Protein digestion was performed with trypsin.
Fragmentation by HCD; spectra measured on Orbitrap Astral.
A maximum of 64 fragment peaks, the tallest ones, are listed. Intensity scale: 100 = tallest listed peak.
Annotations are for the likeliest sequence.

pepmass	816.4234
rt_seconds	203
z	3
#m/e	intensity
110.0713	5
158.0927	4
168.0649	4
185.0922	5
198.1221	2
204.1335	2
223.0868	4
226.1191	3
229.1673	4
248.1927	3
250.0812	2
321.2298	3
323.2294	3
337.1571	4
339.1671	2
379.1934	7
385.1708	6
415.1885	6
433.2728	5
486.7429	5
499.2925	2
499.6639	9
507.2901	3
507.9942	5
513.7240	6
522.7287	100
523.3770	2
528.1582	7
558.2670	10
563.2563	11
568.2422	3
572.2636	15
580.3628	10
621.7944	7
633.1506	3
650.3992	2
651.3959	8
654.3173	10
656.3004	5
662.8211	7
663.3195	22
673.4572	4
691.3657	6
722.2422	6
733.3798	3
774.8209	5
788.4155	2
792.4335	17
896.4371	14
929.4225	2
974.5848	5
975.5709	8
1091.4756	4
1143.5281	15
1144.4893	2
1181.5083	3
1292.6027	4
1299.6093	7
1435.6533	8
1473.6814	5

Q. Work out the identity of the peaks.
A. y(2) 580.3628, y(3) 651.3959, y(6) 975.5709, y(12) 2+ 788.4155, b(2) 499.2925, b(4) 2+ 379.1934, b(6) 929.4225, b(7) 2+ 522.7287, b(8) 1143.5281, b(8) 2+ 572.2636, b(9) 2+ 621.7944, b(7)-H2O 2+ 513.7240, b(8)-H2O 2+ 563.2563, b(10)-H2O 2+ 663.3195, internal PQ-CO 198.1221, internal PQ 226.1191, imm H 110.0713

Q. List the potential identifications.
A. [TMTpro]-GHEEN[Deamidated]GDVVTEPQVAEK[TMTpro] (95%)